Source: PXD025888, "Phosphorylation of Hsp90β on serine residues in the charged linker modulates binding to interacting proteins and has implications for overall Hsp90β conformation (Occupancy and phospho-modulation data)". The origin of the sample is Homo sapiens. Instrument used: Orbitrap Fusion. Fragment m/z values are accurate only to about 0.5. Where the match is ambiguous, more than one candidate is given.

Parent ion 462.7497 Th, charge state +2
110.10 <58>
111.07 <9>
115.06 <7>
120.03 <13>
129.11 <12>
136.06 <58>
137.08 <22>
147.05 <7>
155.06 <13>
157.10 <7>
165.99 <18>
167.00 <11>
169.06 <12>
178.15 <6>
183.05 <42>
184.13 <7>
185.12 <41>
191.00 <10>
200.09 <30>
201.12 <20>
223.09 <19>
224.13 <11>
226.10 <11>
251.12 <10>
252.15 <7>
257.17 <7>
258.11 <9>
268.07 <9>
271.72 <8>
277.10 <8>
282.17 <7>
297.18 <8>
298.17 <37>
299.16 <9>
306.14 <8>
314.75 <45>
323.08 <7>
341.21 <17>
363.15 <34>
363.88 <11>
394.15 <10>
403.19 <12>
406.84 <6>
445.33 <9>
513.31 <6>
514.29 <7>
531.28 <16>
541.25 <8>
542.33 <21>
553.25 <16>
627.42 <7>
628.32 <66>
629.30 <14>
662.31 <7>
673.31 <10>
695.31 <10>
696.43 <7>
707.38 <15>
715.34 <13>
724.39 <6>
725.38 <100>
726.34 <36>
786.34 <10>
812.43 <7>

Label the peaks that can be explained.
725.38 = y6, 628.32 = y5, 314.75 = y5++, 183.05 = b2-NH3, 185.12 = y1, 726.34 = y6 M+1, 363.15 = y6++, 200.09 = b2, 531.28 = y4, 629.30 = y5 M+1, 120.03 = immonium F, 403.19 = y3, 394.15 = b4, 297.18 = b3, 514.29 = y4-NH3, 513.31 = y4-H2O

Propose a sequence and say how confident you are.
AQPPQAFR(+10)
Confidence in the match: near certain

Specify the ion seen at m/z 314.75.
The ion y5++ accounts for m/z 314.75: the last 5 residues (PQAFR), charge 2+.

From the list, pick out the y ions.
y1, y3, y4, y5 and y6.

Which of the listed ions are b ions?
b2, b3 and b4.